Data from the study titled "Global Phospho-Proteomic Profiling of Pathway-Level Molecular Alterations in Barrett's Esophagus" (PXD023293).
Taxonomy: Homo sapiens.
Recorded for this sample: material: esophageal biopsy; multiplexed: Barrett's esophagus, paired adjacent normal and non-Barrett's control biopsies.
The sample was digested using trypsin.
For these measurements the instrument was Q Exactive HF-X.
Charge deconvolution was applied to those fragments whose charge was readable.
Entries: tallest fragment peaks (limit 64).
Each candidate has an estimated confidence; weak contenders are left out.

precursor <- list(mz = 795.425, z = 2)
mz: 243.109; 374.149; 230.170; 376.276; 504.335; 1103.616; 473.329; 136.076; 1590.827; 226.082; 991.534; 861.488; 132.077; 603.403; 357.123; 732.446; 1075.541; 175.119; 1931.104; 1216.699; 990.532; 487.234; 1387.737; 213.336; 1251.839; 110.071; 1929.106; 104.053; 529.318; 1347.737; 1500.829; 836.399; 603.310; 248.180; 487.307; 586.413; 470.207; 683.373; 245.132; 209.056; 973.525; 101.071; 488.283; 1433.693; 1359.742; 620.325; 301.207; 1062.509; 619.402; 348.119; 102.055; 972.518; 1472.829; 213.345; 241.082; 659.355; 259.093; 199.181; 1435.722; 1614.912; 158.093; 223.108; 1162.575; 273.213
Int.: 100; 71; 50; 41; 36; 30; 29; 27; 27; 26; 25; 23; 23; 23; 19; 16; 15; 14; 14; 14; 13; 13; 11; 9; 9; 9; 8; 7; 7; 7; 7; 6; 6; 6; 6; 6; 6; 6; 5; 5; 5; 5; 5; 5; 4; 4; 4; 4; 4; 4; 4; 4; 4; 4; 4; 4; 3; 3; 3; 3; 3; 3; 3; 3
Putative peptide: NQMLIEEEVQK[TMT6plex]
Match probability: 0.99
Monoisotopic mass: 1588.8333 Da | Share of listed intensity explained: 61% | Cleavages seen: 9 of 10 | From protein: Ubiquitin carboxyl-terminal hydrolase isozyme L5 (UCHL5, Q9Y5K5) | Position in protein: 267-277 | Species: Homo sapiens | Order not shown by the fragments: N1-Q2
Peak annotations: b(2) 243.109; b(3) 374.149; whole tag 230.170; y(1) 376.276; y(2) 504.335; y(7) 1103.616; b(2)-NH3 226.082; y(5) 861.488; y(3) 603.403; b(3)-NH3 357.123; y(4) 732.446; y(8) 1216.699; y(6) 990.532; b(4) 487.234; imm M 104.053; y(9) 1347.737; y(2)-NH3 487.307; b(4)-NH3 470.207; ML internal 245.132; imm Q 101.071; imm E 102.055; y(6)-H2O 972.518; EE-H2O internal 241.082; EE internal 259.093